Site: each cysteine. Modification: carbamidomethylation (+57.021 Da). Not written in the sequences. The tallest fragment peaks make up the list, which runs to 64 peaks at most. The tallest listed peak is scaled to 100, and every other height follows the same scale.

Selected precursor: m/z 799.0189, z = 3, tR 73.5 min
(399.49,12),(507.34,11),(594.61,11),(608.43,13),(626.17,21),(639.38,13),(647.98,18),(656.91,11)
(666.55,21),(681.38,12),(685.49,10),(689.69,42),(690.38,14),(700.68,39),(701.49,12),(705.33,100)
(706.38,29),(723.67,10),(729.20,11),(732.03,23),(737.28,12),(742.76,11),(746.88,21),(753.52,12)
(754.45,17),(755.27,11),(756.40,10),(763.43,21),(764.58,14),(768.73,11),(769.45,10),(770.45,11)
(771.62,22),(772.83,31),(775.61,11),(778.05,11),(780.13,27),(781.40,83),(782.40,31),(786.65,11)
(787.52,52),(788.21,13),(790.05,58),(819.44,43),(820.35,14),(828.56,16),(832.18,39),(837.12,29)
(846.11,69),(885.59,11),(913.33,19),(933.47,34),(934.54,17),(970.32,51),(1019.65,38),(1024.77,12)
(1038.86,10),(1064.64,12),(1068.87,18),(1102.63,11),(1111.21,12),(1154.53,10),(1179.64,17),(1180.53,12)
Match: NKGVLDNGSMTVDMNNPTCGDR (confident, 99%)
Monoisotopic mass: 2394.0362 Da; Precursor error: -0.6 ppm; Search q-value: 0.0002; Source protein: Nitrogen fixation protein NifU homolog (nifU, A0A0H3K7P3); Location: 23-44; Precursor neutral mass: 2394.035 Da
Explained peaks: 507.34 = y4 | 608.43 = y5 | 705.33 = y6 | 819.44 = y7 | 933.47 = y8 | 1064.64 = y9 | 1179.64 = y10 | 690.38 = y12²⁺ | 666.55 = b13²⁺ | 732.03 = b14²⁺ | 846.11 = b16²⁺ | 1111.21 = b21²⁺ | 781.40 = b8-NH3 | 837.12 = b16-H2O²⁺ | 885.59 = b9 or b17-H2O²⁺ | 706.38 = y6 13C | 782.40 = b8-NH3 13C | 820.35 = y7 13C | 934.54 = y8 13C | 1180.53 = y10 13C

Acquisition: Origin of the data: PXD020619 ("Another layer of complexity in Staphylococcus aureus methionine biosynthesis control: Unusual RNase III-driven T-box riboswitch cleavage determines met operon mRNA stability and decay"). This one is from Staphylococcus aureus subsp. aureus str. Newman. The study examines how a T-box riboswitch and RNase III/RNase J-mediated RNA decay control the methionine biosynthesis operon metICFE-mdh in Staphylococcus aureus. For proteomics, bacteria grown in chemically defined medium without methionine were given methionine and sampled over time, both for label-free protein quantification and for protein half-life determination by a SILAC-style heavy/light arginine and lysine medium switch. Digestion protease: trypsin. MS2 fragmentation method: CID. Fragment tolerance: 0.5 m/z.